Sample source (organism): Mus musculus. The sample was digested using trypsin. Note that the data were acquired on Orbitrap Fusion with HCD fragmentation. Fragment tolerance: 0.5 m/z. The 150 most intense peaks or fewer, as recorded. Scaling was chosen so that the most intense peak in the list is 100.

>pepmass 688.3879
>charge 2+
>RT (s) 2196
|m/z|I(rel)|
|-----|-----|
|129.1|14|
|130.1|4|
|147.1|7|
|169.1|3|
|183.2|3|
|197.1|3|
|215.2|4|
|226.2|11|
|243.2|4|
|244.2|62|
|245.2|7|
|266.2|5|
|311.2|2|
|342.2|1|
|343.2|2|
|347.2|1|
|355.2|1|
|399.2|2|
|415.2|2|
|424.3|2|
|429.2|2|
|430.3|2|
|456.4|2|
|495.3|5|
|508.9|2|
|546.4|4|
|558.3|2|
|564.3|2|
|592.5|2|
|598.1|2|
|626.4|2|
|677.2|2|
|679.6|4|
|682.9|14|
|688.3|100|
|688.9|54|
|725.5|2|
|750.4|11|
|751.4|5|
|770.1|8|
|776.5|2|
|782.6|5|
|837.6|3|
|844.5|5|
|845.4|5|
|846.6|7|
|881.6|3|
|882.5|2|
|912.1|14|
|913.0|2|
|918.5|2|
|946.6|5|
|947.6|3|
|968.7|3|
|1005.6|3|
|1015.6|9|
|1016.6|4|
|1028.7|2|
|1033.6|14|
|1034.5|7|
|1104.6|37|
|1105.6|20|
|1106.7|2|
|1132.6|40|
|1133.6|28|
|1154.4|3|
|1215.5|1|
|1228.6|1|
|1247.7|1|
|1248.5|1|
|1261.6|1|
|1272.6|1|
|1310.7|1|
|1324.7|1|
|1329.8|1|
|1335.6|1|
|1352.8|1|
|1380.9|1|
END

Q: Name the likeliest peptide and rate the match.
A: (-17.03)-QNLRPGTPVSVPK [secure]

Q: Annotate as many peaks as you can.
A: 147.1 y1, 244.2 y2, 343.2 y3, 430.3 y4, 626.4 y6, 881.6 y9, 495.3 b4, 592.5 b5, 750.4 b7, 946.6 b9, 1033.6 b10, 1132.6 b11, 129.1 y1-H2O, 1247.7 y12-NH3, 1015.6 b10-H2O, 311.2 a3, 564.3 a5, 918.5 a9, 1005.6 a10, 1104.6 a11, 226.2 b2 or y2-H2O, 751.4 b7 isotope, 947.6 b9 isotope, 1034.5 b10 isotope, 1133.6 b11 isotope, 1248.5 y12-NH3 isotope

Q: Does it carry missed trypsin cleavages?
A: Count: 0.

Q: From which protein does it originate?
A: GAS2-like protein 3 (Gas2l3, Q3UWW6), residues 331 to 343.

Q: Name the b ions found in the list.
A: b4, b5, b7, b9, b10 and b11.